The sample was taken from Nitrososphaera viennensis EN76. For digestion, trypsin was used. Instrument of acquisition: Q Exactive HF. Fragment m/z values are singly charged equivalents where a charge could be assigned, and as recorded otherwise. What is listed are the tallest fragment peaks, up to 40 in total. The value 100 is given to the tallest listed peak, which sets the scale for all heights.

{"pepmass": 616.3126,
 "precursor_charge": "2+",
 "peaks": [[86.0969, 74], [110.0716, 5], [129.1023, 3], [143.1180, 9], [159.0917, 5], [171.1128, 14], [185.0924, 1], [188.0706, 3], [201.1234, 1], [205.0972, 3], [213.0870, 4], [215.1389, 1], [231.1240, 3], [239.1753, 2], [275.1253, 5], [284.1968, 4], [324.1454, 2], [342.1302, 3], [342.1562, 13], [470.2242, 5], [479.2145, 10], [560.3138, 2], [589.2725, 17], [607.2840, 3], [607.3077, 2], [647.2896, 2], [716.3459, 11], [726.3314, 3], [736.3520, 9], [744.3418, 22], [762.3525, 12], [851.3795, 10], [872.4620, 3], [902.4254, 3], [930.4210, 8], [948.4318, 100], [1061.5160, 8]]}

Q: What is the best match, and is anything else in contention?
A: GLIPDEKHHW, 99%

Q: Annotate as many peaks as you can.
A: 86.10 L/I immonium, 110.07 H immonium, 143.12 a2, 159.09 W immonium, 171.11 b2, 185.09 PD-CO internal, 205.10 y1, 213.09 PD internal, 275.13 HH internal, 284.20 b3, 324.15 y2-H2O, 342.13 PDE internal, 342.16 y2, 470.22 PDEK internal, 479.21 y3, 607.28 PDEKH internal, 607.31 y4, 736.35 y5, 744.34 PDEKHH internal, 851.38 y6, 872.46 b8-H2O, 930.42 y7-H2O, 948.43 y7, 1061.52 y8

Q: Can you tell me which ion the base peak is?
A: The identity of the m/z 948.4318 peak is y7: the last 7 residues (PDEKHHW), charge 1+.